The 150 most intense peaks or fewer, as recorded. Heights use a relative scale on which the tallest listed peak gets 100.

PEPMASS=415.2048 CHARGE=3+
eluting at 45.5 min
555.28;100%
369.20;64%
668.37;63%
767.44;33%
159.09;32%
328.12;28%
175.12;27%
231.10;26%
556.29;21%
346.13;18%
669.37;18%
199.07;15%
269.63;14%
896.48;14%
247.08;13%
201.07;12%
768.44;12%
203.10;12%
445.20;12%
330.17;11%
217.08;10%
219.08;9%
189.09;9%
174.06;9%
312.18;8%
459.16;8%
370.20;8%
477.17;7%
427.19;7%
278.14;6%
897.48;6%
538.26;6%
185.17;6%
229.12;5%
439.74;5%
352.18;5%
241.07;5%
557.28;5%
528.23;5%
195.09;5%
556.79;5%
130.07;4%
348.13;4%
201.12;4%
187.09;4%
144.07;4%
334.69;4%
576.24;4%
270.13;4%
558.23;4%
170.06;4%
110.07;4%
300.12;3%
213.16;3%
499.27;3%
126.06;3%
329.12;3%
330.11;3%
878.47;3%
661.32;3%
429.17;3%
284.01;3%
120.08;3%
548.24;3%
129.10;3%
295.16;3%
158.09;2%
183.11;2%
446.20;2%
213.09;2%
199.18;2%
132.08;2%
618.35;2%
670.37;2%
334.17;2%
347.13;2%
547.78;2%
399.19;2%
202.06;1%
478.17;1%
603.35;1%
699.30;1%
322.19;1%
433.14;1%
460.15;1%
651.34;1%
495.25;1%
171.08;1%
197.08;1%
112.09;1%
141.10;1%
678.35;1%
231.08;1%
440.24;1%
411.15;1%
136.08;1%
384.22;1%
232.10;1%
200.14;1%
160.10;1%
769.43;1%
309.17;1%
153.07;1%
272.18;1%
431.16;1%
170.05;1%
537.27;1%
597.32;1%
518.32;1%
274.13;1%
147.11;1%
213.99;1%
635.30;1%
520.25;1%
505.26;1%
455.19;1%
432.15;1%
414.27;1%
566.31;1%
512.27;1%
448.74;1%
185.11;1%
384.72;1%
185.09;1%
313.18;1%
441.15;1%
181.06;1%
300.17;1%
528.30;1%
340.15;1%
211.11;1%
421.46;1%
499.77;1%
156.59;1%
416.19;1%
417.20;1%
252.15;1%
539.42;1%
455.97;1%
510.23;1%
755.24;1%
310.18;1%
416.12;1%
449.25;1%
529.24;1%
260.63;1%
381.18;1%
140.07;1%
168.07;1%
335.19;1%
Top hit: MDTEVLWGHR - very high
Modifications: none
Chemical formula: C54H82N16O16S
Theoretical neutral mass: 1242.5815 Da
Precursor mass error: +8.9 ppm
Cleavages seen: 8 of 9
Peaks accounted for:
| m/z | ion |
|---|---|
| 555.28 | y4 |
| 369.20 | y3 |
| 668.37 | y5 |
| 767.44 | y6 |
| 159.09 | immonium W |
| 328.12 | internal DTE-H2O |
| 175.12 | y1 |
| 231.10 | internal TE |
| 556.29 | y4 isotope |
| 346.13 | internal DTE |
| 669.37 | y5 isotope |
| 199.07 | internal DT-H2O |
| 269.63 | y4-NH3++ |
| 896.48 | y7 |
| 247.08 | b2 |
| 768.44 | y6 isotope |
| 203.10 | internal TE-CO |
| 445.20 | internal DTEV |
| 330.17 | internal TEV |
| 217.08 | internal DT |
| 219.08 | a2 |
| 189.09 | internal DT-CO |
| 312.18 | y2 |
| 459.16 | b4-H2O |
| 370.20 | y3 isotope |
| 477.17 | b4 |
| 278.14 | y4++ |
| 897.48 | y7 isotope |
| 538.26 | y4-NH3 |
| 185.17 | internal VL-CO |
| 229.12 | internal EV |
| 439.74 | y7-H2O++ |
| 352.18 | y3-NH3 |
| 557.28 | y4 2nd isotope |
| 195.09 | internal GH |
| 348.13 | b3 |
| 201.12 | internal EV-CO |
| 334.69 | y5++ |
| 576.24 | b5 |
| 270.13 | y4-NH3++ isotope |
| 558.23 | b5-H2O |
| 110.07 | immonium H |
| 213.16 | internal VL |
| 499.27 | y8++ |
| 329.12 | internal DTE-H2O isotope |
| 330.11 | b3-H2O |
| 878.47 | y7-H2O |
| 548.24 | a5 |
| 295.16 | y2-NH3 |
| 158.09 | y1-NH3 |
| 446.20 | internal DTEV isotope |
| 213.09 | internal TE-H2O |
| 670.37 | y5 2nd isotope |
| 347.13 | internal DTE isotope |
| 547.78 | y9-H2O++ |
| 478.17 | b4 isotope |
| 651.34 | y5-NH3 |
| 112.09 | immonium R-NH3 |
| 440.24 | y7-H2O++ isotope |
| 384.22 | y6++ |
| 232.10 | internal TE isotope |
| 160.10 | immonium W isotope |
| 272.18 | internal LW-CO |
| 537.27 | y4-H2O |
| 448.74 | y7++ |
| 185.11 | y3++ |
| 384.72 | y6++ isotope |
| 300.17 | internal LW |
| 211.11 | internal EV-H2O |
| 499.77 | y8++ isotope |
| 156.59 | y2++ |
| 335.19 | y5++ isotope |

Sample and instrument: Sampled organism(s): Homo sapiens. The method of fragmentation was HCD.